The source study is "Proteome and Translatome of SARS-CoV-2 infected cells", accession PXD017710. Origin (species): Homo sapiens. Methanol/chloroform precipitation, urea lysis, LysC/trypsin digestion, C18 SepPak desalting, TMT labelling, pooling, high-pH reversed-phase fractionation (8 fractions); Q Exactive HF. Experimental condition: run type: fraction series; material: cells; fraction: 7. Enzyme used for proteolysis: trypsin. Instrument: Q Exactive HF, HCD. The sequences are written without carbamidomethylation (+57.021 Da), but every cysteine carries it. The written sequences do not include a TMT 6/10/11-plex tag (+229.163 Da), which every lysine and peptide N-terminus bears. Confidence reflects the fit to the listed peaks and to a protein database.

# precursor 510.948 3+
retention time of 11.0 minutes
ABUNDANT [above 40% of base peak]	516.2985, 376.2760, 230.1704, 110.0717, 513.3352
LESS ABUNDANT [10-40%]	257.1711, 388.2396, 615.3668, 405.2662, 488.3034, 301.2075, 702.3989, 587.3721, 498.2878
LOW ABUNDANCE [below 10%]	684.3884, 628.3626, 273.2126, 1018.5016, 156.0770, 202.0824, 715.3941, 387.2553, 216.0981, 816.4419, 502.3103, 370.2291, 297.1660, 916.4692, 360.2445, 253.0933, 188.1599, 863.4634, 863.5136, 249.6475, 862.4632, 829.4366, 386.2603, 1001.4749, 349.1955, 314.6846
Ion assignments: imm H = 110.0717, internal-SN = 202.0824, internal-SQ = 216.0981, cleaved tag = 230.1704, internal-DH = 253.0933, y2++ = 257.1711, a1 = 273.2126, b1 = 301.2075, y3++ = 314.6846, y4-H2O++ = 349.1955, a2 = 360.2445, b2-H2O = 370.2291, y1 = 376.2760, b2 = 388.2396, a3 = 488.3034, b3-H2O = 498.2878, y2 = 513.3352, b3 = 516.2985, a4 = 587.3721, b4 = 615.3668, y3 = 628.3626, b5-H2O = 684.3884, b5 = 702.3989, y4 = 715.3941, b6 = 816.4419, y5 = 829.4366, y6 = 916.4692, b8-NH3 = 1001.4749, b8 = 1018.5016
Ranked matches:
- ASQVSNSDHK | 99%
PTMs: only the fixed ones
Elemental formula: C58[13C]8H109N17[15N]2O22
Protein match: N-terminal kinase-like protein (SCYL1, Q96KG9)
Species: Homo sapiens
Precursor neutral mass: 1529.822 Da
Order taken from the database: none